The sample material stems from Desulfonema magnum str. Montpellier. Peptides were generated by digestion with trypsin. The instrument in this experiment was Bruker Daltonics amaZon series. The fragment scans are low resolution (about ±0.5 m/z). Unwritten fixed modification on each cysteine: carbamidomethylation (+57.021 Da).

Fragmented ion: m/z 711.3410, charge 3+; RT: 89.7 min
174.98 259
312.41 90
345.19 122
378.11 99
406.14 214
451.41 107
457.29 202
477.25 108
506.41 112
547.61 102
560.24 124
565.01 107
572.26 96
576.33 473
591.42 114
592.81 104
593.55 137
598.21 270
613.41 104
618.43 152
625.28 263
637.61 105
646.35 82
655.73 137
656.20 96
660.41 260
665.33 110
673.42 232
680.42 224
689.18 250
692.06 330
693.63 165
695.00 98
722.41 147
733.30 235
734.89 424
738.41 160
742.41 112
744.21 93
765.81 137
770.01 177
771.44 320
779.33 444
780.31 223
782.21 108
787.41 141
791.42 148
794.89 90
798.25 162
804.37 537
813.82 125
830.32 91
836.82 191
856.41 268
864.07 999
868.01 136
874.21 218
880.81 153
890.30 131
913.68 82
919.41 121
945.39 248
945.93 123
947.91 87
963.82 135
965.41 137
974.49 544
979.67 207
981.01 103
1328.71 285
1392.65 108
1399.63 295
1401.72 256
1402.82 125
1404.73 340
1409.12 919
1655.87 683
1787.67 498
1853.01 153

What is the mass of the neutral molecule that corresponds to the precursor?
2131.001 Da. Working: subtract the proton mass 1.00728 from the m/z, then multiply by 3.

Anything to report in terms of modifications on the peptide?
Nope.

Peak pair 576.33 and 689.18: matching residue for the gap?
A gap of 112.85 fits leucine or isoleucine (L/I), residue mass 113.08.

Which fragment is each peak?
174.98: y1 +R, 345.19: y3 +GL, 733.30: y6 +CLD, 722.41: y13++, 779.33: y14++ +I, 1655.87: y15 +V, 864.07: y16++ +A, 945.39: y17++ +Y, 673.42: y19+++ +AG, 406.14: b4, 477.25: b5 +A, 576.33: b6 +V, 689.18: b7 +I, 1399.63: b14, 836.82: b16++ +CL, 1787.67: b17 +D, 979.67: b19++ +GL, 770.01: y14-H2O++, 771.44: b15-H2O++, 378.11: a4, 787.41: b8-NH3 or y7-NH3, 804.37: y7 or b8, 1328.71: y12 or b13

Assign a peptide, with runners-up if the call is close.
NAGYAVIDGHTTQACLDGLR, probability 99%

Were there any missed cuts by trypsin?
There are none.

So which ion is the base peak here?
m/z 864.07 is labelled y16++, which refers to the last 16 residues (AVIDGHTTQACLDGLR), charge 2+.